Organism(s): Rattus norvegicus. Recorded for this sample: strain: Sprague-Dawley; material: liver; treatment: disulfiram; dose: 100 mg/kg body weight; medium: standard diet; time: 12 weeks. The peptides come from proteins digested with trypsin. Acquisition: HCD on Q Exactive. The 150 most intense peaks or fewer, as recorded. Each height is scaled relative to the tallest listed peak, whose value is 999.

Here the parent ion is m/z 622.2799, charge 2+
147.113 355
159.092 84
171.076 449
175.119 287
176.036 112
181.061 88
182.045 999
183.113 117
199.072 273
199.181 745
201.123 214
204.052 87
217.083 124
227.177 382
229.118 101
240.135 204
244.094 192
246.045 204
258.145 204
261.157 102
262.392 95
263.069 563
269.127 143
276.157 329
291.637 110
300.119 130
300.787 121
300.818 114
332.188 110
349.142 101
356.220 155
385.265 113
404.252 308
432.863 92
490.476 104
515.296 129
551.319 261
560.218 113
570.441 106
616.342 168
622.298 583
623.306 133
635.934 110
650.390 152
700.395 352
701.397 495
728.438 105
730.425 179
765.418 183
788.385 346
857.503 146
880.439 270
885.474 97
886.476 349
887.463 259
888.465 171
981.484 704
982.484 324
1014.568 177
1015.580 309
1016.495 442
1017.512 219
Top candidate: DM(+15.99)TDDVFKEK 99%
Precursor error: +1.1 ppm
Explained intensity: 27%
Cleavages seen: 8 of 9
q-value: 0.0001
Protein match: Formimidoyltransferase-cyclodeaminase (Ftcd, O88618)
Position in protein: 504-513
Organism: Rattus norvegicus
Neutral mass: 1242.545 Da
Order not fixed by the main ion series: D1-M2
Assignments:
m/z 981.484: y8+
m/z 263.069: b2+
m/z 147.113: y1+
m/z 276.157: y2+
m/z 982.484: y8+ iso1
m/z 404.252: y3+
m/z 199.072: b2-CH4SO+
m/z 880.439: y7+
m/z 551.319: y4+
m/z 258.145: y2-H2O+
m/z 765.418: y6+
m/z 650.390: y5+
m/z 300.119: b3-CH4SO+